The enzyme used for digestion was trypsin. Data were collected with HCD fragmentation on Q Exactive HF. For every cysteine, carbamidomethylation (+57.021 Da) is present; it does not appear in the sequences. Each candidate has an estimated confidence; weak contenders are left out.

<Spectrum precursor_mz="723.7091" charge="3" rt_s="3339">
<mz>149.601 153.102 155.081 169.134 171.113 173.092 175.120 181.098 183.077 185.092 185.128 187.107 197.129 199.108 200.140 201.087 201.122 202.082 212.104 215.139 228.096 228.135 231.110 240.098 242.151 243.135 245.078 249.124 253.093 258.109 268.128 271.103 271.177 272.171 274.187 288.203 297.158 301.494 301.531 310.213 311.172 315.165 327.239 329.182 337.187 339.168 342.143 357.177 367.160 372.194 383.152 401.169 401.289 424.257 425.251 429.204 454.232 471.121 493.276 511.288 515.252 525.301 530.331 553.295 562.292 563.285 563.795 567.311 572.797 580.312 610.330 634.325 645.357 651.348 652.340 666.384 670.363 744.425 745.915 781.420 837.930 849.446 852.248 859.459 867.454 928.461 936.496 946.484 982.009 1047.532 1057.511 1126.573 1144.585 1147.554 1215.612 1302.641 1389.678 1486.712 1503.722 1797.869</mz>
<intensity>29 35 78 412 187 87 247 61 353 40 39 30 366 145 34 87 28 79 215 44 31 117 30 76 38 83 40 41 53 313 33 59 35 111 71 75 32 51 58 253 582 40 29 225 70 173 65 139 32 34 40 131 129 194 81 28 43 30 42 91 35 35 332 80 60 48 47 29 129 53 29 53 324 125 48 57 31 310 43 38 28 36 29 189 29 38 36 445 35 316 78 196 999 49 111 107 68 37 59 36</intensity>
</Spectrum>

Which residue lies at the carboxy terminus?
Arginine, i.e. R.

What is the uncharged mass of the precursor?
Neutral mass = 3 × (m/z − 1.00728) = 2168.105 Da.

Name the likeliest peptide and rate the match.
{"EAGVPVLNSSAPTSDVDELIR": "near certain, 99%"}

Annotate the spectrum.
175.120,y1
288.203,y2
401.289,y3
530.331,y4
645.357,y5
744.425,y6
859.459,y7
946.484,y8
1047.532,y9
1144.585,y10
572.797,y10^2
1215.612,y11
1302.641,y12
1389.678,y13
1503.722,y14
201.087,b2
258.109,b3
357.177,b4
454.232,b5
553.295,b6
666.384,b7
867.454,b9
271.177,y2-NH3
928.461,y8-H2O
1126.573,y10-H2O
563.795,y10-H2O^2
1486.712,y14-NH3
183.077,b2-H2O
240.098,b3-H2O
339.168,b4-H2O
849.446,b9-H2O
173.092,a2
329.182,a4
525.301,a6
169.134,internal-VP-CO
171.113,internal-PT-CO
181.098,internal-PT-H2O
197.129,internal-VP
199.108,internal-PT
200.140,internal-LN-CO
202.082,internal-NS
215.139,internal-EL-CO
228.135,internal-LN
243.135,internal-EL
245.078,internal-DE
297.158,internal-LNS-H2O
310.213,internal-PVL
315.165,internal-LNS
401.169,internal-PTSD
424.257,internal-PVLN
511.288,internal-PVLNS

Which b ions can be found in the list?
b2, b3, b4, b5, b6, b7 and b9.

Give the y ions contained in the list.
y1, y2, y3, y4, y5, y6, y7, y8, y9, y10, y11, y12, y13 and y14.